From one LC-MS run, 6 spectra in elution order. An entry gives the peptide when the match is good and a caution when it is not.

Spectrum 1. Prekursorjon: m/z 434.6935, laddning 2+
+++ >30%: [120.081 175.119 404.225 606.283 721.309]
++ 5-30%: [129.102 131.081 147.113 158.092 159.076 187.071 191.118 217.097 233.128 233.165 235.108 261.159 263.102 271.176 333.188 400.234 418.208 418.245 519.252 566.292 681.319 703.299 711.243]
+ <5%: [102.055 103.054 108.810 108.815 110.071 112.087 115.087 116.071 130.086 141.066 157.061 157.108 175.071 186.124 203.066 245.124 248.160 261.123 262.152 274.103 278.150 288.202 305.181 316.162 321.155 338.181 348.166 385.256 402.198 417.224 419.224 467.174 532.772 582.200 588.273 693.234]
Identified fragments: 147.11 y1 +K, 248.16 y2 +T, 305.18 y3 +G, 419.22 y4 +N, 566.29 y5 +F, 681.32 y6 +D, 187.07 b2 +DA, 129.10 y1-H2O, 130.09 y1-NH3, 402.20 y4-NH3, 159.08 a2, 274.10 a3, 120.08 immonium F
Sequences that fit:
* DADFNGTK via the M+1 peak [85%]
Molecular formula: C36H54N10O15
Matched intensity: 29%
Bonds covered: 6 of 7
From protein: Myosin-11 (MYH11, P35749)
Precursor neutral mass: 867.372 Da (M+1 peak)
Order not shown by the fragments: D1-A2

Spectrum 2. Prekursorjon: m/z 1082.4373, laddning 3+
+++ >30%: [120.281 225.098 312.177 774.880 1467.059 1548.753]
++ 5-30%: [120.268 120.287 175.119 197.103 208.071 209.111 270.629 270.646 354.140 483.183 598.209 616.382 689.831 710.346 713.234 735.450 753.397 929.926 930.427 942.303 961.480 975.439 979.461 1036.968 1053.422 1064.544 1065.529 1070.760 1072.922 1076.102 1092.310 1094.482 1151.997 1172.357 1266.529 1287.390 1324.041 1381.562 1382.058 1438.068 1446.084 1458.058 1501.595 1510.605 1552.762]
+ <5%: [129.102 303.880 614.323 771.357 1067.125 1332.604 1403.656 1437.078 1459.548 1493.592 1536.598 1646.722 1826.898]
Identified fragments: 175.12 y1 +R, 312.18 y2 +H, 689.83 y11++, 771.36 y12++ +Y, 929.93 y15++ +STE, 979.46 y16++ +V, 1036.97 y17++ +D, 1094.48 y18++ +D, 1152.00 y19++ +D, 1266.53 y21++ +ND, 1324.04 y22++ +D, 1381.56 y23++ +D, 1446.08 y24++ +E, 1510.61 y25++ +E, 225.10 b2 +SH, 354.14 b3 +E, 483.18 b4 +E, 598.21 b5 +D, 713.23 b6 +D, 942.30 b8 +ND, 1172.36 b10 +DD, 1287.39 b11 +D, 1467.06 b25++, 1437.08 y24-H2O++, 1501.60 y25-H2O++, 1458.06 b25-H2O++, 197.10 a2, 1076.10 parent-H2O+++, 930.43 y15++ 13C, 1382.06 y23++ 13C
Sequences that fit:
* SHEEDDNDDDDVSTEYGHQAHRHQDHR via the M+1 peak [99%]
Molecular formula: C128H182N46O55
Matched intensity: 56%
Bonds covered: 14 of 26
From protein: Sarcoplasmic reticulum histidine-rich calcium-binding protein (HRC, P23327)
Precursor neutral mass: 3244.290 Da (M+1 peak)
Order not shown by the fragments: S1-H2, N7-D8, S13-E15, G17-D25

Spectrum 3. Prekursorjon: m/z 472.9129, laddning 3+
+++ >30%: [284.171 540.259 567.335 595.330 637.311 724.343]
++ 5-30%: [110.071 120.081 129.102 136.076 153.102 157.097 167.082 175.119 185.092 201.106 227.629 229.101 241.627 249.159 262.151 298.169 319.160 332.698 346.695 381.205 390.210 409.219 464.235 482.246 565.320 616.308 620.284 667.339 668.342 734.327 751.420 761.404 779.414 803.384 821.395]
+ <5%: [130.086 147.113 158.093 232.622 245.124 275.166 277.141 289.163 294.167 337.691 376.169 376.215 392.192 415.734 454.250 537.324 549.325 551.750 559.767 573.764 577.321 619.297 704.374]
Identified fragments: 175.12 y1 +R, 262.15 y2 +S, 409.22 y3 +F, 540.26 y4 +M, 637.31 y5 +P, 319.16 y5++, 724.34 y6 +S, 821.40 y7 +P, 294.17 b2 +HR, 482.25 b4 +TS, 241.63 b4++, 595.33 b5 +L, 298.17 b5++, 346.70 b6++ +P, 779.41 b7 +S, 390.21 b7++, 158.09 y1-NH3, 245.12 y2-NH3, 392.19 y3-NH3, 619.30 y5-H2O, 620.28 y5-NH3, 803.38 y7-H2O, 277.14 b2-NH3, 464.24 b4-H2O, 232.62 b4-H2O++, 577.32 b5-H2O, 289.16 b5-H2O++, 337.69 b6-H2O++, 761.40 b7-H2O, 381.21 b7-H2O++, 454.25 a4, 567.34 a5, 751.42 a7, 157.10 internal PS-CO, 167.08 internal PS-H2O, 185.09 internal PS, 201.11 internal PM-CO, 229.10 internal PM, 376.17 internal PMF, 110.07 immonium H, 120.08 immonium F
Sequences that fit:
* HRTSLPSPMFSR via the M+1 peak [99%]
Molecular formula: C61H98N20O17S
Matched intensity: 77%
Bonds covered: 9 of 11
From protein: Oxysterol-binding protein-related protein 1 (OSBPL1A, Q9BXW6)
Precursor neutral mass: 1415.717 Da (M+1 peak)
Order not shown by the fragments: H1-R2, T3-S4

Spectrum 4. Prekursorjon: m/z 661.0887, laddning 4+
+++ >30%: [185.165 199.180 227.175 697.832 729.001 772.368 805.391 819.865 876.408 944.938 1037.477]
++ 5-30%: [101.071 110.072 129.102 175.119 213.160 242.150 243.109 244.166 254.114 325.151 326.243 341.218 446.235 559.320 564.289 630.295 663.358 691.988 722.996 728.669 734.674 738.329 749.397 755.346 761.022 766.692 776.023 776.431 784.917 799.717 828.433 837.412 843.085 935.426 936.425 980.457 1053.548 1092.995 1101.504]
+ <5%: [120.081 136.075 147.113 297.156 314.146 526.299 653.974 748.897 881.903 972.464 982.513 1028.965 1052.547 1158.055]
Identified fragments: 175.12 y1 +R, 446.24 y4 +PSS, 559.32 y5 +L, 697.83 y12++, 755.35 y13++ +D, 819.87 y14++ +E, 876.41 y15++ +L, 944.94 y16++ +H, 630.30 y16+++, 980.46 y17++ +A, 653.97 y17+++, 1037.48 y18++ +N, 691.99 y18+++, 1101.50 y19++ +Q, 734.67 y19+++, 1158.06 y20++ +I, 772.37 y20+++, 805.39 y21+++ +V, 843.09 y22+++ +L, 227.18 b2 +IL, 326.24 b3 +V, 972.46 y8-NH3, 936.43 y16-NH3++, 1028.97 y18-NH3++, 1093.00 y19-NH3++, 199.18 a2, 185.17 internal LV-CO, 213.16 internal LV, 242.15 internal IQ, 243.11 internal QN, 314.15 internal QNA, 341.22 internal VIQ, 101.07 immonium Q, 110.07 immonium H, 136.08 immonium Y
Sequences that fit:
* ILVIQNAHLEDAGNYNC[Carbamidomethyl]RLPSSR via the M+1 peak [99%]
Molecular formula: C112H182N36O36S
Matched intensity: 76%
Bonds covered: 14 of 22
From protein: Titin (TTN, Q8WZ42)
Precursor neutral mass: 2640.326 Da (M+1 peak)
Order not shown by the fragments: A12-R18, P20-S22

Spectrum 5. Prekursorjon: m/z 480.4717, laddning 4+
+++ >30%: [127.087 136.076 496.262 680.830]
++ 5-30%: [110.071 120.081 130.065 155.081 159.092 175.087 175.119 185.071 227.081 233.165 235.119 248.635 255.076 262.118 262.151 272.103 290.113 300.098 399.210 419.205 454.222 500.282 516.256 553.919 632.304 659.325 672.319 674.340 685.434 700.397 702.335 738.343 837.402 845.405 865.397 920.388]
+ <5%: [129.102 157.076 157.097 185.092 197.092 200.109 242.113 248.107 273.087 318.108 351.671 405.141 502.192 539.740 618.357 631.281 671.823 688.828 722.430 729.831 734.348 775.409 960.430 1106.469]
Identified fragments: 175.12 y1 +R, 262.15 y2 +S, 399.21 y3 +H, 200.11 y3++, 496.26 y4 +P, 248.64 y4++, 659.33 y5 +Y, 845.41 y6 +W, 960.43 y7 +D, 632.30 y9++ +FR, 680.83 y10++ +P, 454.22 y10+++, 738.34 y11++ +D, 155.08 b2 +GP, 242.11 b3 +S, 671.82 y10-H2O++, 672.32 y10-NH3++, 729.83 y11-NH3++, 127.09 a2, 157.10 internal PS-CO, 185.09 internal PS, 235.12 internal PH, 262.12 internal SW[Oxidation]-CO, 272.10 internal SW[Oxidation]-H2O, 290.11 internal SW[Oxidation], 318.11 internal W[Oxidation]D, 405.14 internal SW[Oxidation]D, 419.21 internal FRD, 502.19 internal PSW[Oxidation]D, 516.26 internal DPFR, 702.34 internal PFRDW, 865.40 internal PFRDWY, 110.07 immonium H, 120.08 immonium F, 136.08 immonium Y, 159.09 immonium W
Sequences that fit:
* GPSW[Oxidation]DPFRDWYPHSR [75%]
Precursor neutral mass: 1917.858 Da

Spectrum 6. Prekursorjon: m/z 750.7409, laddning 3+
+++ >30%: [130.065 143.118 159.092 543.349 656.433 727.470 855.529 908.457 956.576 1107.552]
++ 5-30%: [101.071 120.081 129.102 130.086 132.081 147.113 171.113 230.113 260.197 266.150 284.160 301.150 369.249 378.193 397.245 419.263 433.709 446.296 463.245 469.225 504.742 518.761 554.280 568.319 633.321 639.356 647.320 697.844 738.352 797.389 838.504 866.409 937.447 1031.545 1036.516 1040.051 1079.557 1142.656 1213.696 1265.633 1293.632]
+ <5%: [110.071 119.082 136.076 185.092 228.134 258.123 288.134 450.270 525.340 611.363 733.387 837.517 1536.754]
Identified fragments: 147.11 y1 +K, 260.20 y2 +I, 446.30 y4 +SV, 543.35 y5 +P, 656.43 y6 +L, 727.47 y7 +A, 855.53 y8 +Q, 956.58 y9 +T, 1142.66 y10 +W, 1213.70 y11 +A, 1040.05 y20++, 171.11 b2 +AV, 228.13 b3 +G, 568.32 b6 +PSR, 639.36 b7 +A, 908.46 b10 +PGD, 1036.52 b11 +Q, 518.76 b11++, 1107.55 b12 +A, 554.28 b12++, 1293.63 b13 +W, 647.32 b13++, 697.84 b14++ +T, 797.39 b16++ +QA, 129.10 y1-H2O, 130.09 y1-NH3, 525.34 y5-H2O, 837.52 y8-H2O, 838.50 y8-NH3, 419.26 y8-H2O++, 1031.55 y20-NH3++, 143.12 a2, 611.36 a7, 1079.56 a12, 1265.63 a13, 185.09 internal PS, 230.11 internal TQ, 258.12 internal AW, 266.15 internal PSV-H2O, 284.16 internal PSV, 288.13 internal WT, 301.15 internal TQA, 397.25 internal LPSV, 101.07 immonium Q, 159.09 immonium W
Sequences that fit:
* AVGPSRAPGDQAWTQALPSVIK via the M+1 peak [99%]
Molecular formula: C100H161N29O30
Matched intensity: 85%
Bonds covered: 15 of 21
From protein: D-glutamate cyclase, mitochondrial (DGLUCY, Q7Z3D6)
Precursor neutral mass: 2249.201 Da (M+1 peak)
Order not shown by the fragments: A1-V2, P4-R6, P8-D10, S19-V20

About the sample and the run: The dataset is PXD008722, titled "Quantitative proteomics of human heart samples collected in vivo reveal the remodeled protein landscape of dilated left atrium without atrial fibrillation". Species sampled: Homo sapiens. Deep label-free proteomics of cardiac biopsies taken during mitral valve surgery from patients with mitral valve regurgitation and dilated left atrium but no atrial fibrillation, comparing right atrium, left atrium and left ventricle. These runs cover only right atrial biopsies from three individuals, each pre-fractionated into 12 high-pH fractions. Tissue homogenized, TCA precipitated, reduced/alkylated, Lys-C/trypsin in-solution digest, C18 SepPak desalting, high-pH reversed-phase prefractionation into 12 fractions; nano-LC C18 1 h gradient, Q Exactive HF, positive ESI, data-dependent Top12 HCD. Experimental condition: material: right atrium biopsy; clinical group: mitral valve regurgitation; fraction: 5. The protein sample was treated with trypsin for digestion. Peptides were fragmented with HCD.